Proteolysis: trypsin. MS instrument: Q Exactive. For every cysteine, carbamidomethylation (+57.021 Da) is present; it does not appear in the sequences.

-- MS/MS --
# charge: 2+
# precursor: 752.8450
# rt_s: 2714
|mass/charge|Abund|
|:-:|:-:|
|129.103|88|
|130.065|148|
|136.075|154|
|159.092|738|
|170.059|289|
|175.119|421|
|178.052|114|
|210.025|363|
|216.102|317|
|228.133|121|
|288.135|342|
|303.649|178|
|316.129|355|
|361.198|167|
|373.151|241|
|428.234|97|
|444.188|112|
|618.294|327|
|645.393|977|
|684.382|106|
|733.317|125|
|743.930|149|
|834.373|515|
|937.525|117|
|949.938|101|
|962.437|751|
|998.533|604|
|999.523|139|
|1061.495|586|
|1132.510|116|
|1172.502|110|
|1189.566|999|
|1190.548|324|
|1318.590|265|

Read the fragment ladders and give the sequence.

Precursor (2+) at m/z 752.8450: neutral mass 1503.675 Da.

y series, C-terminal residue first, counted from water plus a proton (19.018):
y1 175.119: +156.101 = R
y2 361.198: +186.079 = W
y4 618.294: +257.096 = possibly C(+57.02) + P, or E + Q
y5 733.317: +115.023 = D
y6 834.373: +101.056 = T
y7 962.437: +128.064 = Q
y8 1061.495: +99.058 = V
y ion 1189.566: +128.071 = possibly Q, or A + G
y ion 1318.590: +129.024 = E
Between the last y ion and the whole peptide (MH+): 186.09 = W

The b ladder begins at 1.007 (a proton) and is read from the N-terminus:
b2 316.129: +315.122 = possibly E + W
b3 373.151: +57.022 = G
b4 444.188: +71.037 = A

From these steps alone: WEGAVQTD<gap 257.096>WR.

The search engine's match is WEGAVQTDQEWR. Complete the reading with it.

257.096 Da is QE, whose residues add up to 257.101.
The whole peptide comes to 1503.674 Da, against 1503.675 measured.

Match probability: 99%
Peak labels: immonium W = 159.092 | y1 = 175.119 | VQ internal = 228.133 | a2 = 288.135 | b2 = 316.129 | y2 = 361.198 | b3 = 373.151 | b4 = 444.188 | y4 = 618.294 | y5 = 733.317 | y6 = 834.373 | y7 = 962.437 | y8 = 1061.495 | y10 = 1189.566 | y11 = 1318.590